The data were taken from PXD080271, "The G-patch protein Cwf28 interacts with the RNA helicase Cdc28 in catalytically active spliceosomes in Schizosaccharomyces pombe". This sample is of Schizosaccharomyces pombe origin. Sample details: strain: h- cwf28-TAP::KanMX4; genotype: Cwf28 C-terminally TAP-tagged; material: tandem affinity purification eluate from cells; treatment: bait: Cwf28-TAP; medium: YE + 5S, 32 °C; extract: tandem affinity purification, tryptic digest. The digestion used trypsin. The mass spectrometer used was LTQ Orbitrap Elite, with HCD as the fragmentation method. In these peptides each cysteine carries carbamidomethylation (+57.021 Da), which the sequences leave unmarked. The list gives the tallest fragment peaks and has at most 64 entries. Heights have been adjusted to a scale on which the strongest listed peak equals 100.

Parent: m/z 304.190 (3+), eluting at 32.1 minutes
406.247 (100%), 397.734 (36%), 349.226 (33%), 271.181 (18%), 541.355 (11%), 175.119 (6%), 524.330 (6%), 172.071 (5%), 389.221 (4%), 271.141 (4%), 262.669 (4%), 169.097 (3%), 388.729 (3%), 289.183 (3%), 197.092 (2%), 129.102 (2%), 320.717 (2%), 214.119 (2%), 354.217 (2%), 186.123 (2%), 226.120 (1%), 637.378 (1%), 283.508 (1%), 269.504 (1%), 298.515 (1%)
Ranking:
* VNGVPIRR (99%)
Calculated mass: 909.5508 Da | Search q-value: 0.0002 | From protein: Large ribosomal subunit protein eL6 (rpl6, P79071) | Location: 88-95 | Species: Schizosaccharomyces pombe | Order taken from the database: P5-R7
Fragment matches:
y1 175.119
y4 541.355
y4++ 271.181
y5++ 320.717
y6++ 349.226
y7++ 406.247
b2 214.119
b3 271.141
y4-NH3 524.330
y4-NH3++ 262.669
y7-NH3++ 397.734
b2-NH3 197.092
a2 186.123
precursor-NH3+++ 298.515
internal NG 172.071